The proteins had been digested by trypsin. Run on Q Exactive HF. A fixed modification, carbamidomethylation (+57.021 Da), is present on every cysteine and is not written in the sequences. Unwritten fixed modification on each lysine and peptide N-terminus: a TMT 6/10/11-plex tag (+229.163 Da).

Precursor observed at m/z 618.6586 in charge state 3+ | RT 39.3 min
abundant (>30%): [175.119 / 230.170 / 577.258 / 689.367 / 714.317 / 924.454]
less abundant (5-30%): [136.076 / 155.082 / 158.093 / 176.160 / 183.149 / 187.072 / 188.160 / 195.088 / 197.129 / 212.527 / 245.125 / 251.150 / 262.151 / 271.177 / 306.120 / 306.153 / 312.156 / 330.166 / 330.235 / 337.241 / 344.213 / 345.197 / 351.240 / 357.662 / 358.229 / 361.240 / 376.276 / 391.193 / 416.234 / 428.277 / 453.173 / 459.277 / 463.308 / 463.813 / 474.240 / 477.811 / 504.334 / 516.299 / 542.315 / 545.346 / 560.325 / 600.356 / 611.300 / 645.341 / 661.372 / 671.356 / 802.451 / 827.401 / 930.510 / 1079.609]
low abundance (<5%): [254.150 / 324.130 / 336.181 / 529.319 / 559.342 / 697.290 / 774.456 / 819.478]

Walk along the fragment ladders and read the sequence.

The precursor, m/z 618.6586 with charge state 3+, has neutral mass 1852.954 Da.

In the y series, reading runs from the C-terminus and begins at water plus a proton (19.018):
y1 175.119: +156.101 = R
y2 262.151: +87.032 = S
y3 391.193: +129.042 = E
y ion 577.258: +186.065 = possibly W, or A + D, or E + G (order not shown)
y ion 714.317: +137.059 = H
y ion 827.401: +113.084 = L/I
y ion 924.454: +97.053 = P
From the last y ion up to MH+: 929.51 = an unresolved gap

b-ion series, N-terminus onward, starting at 1.007 (a proton):
b1 358.229: +357.222 = Q with the terminal +229.16
b2 459.277: +101.048 = T
b3 560.325: +101.048 = T
b4 689.367: +129.042 = E
b5 802.451: +113.084 = L/I
b6 930.510: +128.059 = Q

From these steps alone: QTTELQPLH[186.065 Da]ESR. Each L may be isoleucine.

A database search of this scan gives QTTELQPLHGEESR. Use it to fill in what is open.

186.065: GE, 186.064 by calculation
Calculated mass 1852.948 Da; observed 1852.954 Da.

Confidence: secure, 99%
Annotated peaks: y1-NH3 (158.09), y1 (175.12), int. GE (187.07), int. HG (195.09), tag ion (230.17), y2-NH3 (245.13), int. LH (251.15), y2 (262.15), int. HGE-H2O (306.12), int. HGE (324.13), a1 (330.24), y6++ (357.66), b1 (358.23), y3 (391.19), int. HGEE (453.17), b2 (459.28), b3-H2O (542.32), b3 (560.33), y5 (577.26), a4 (661.37), b4-H2O (671.36), b4 (689.37), y6-NH3 (697.29), y6 (714.32), a5 (774.46), b5 (802.45), y7 (827.40), y8 (924.45), b6 (930.51)